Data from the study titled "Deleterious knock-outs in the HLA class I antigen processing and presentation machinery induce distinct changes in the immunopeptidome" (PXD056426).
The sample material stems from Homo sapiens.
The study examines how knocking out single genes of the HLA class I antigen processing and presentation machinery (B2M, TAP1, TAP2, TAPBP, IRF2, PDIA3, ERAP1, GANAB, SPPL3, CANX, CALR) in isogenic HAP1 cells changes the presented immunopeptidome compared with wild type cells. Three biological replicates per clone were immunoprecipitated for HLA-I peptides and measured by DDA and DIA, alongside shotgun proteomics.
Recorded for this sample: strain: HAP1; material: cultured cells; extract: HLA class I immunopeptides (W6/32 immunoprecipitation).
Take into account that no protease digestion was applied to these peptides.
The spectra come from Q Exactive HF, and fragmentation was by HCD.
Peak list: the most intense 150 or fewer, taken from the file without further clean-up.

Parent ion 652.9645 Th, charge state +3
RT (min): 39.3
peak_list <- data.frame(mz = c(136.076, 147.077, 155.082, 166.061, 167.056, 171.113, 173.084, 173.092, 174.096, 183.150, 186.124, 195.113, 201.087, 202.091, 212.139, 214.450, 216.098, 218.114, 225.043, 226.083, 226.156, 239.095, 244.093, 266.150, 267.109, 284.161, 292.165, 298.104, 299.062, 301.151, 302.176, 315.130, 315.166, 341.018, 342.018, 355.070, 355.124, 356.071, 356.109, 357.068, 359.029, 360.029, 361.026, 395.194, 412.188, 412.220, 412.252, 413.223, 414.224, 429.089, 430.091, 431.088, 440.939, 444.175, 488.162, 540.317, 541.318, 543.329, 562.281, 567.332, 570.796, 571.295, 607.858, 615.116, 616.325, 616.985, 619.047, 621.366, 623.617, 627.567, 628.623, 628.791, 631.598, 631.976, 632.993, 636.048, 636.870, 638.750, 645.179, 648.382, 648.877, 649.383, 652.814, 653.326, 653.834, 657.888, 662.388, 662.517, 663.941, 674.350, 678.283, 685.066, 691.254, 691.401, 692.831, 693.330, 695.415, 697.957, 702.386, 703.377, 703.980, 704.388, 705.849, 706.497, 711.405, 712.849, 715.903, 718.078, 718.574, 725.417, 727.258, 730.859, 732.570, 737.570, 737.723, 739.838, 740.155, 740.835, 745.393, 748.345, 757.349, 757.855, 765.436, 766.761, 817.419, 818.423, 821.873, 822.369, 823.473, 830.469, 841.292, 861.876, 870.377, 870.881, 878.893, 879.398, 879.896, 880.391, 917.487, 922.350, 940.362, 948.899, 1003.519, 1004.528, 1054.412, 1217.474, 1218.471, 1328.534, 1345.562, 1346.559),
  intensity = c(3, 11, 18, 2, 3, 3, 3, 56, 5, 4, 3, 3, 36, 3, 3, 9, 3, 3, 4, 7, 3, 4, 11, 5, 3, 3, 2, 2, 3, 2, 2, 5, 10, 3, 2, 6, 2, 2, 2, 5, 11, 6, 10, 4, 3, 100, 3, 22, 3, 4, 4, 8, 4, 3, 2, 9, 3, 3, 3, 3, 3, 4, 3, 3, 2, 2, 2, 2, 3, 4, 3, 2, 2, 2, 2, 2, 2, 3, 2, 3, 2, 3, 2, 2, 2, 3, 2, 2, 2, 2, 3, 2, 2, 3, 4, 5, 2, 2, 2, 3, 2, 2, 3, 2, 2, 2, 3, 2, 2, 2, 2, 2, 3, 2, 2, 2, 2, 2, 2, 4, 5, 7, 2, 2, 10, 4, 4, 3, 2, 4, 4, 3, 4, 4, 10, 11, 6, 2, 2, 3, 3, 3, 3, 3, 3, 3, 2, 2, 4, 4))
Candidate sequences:
  AENEEDEHSVNYKPPAQ (0.90)
Modified residues: none; Molecular formula: C82H121N23O33; Theoretical neutral mass: 1955.8497 Da; Bond coverage: 13 of 16
Marked peaks: 412.220 y4 | 173.092 a2 | 201.087 b2 | 413.223 y4 isotope | 244.093 int(EN) | 147.077 y1 | 879.398 y15++ isotope | 817.419 y7 | 315.166 y3 | 878.893 y15++ | 540.317 y5 | 226.083 int(EN-H2O) | 757.855 y13++ isotope | 879.896 y15++ 2nd isotope | 315.130 b3 | 757.349 y13++ | 693.330 y12++ isotope | 266.150 int(PPA) | 174.096 a2 isotope | 692.831 y12++ | 870.377 b15++ | 748.345 y13-H2O++ | 818.423 y7 isotope | 870.881 b15++ isotope | 821.873 y14++ | 395.194 y4-NH3 | 571.295 y10++ isotope | 570.796 y10++ | 414.224 y4 2nd isotope | 822.369 y14++ isotope | 1003.519 y9 | 218.114 y2 | 136.076 imm. Y | 202.091 b2 isotope | 195.113 int(PP) | 226.156 int(KP) | 216.098 int(EN-CO) | 267.109 int(EH) | 1004.528 y9 isotope | 861.876 b15-NH3++ | 541.318 y5 isotope | 562.281 y10-NH3++ | 444.175 b4 | 703.377 y6 | 880.391 y15++ 3rd isotope | 298.104 b3-NH3 | 292.165 int(YK) | 488.162 int(NEED) | 301.151 int(SVN)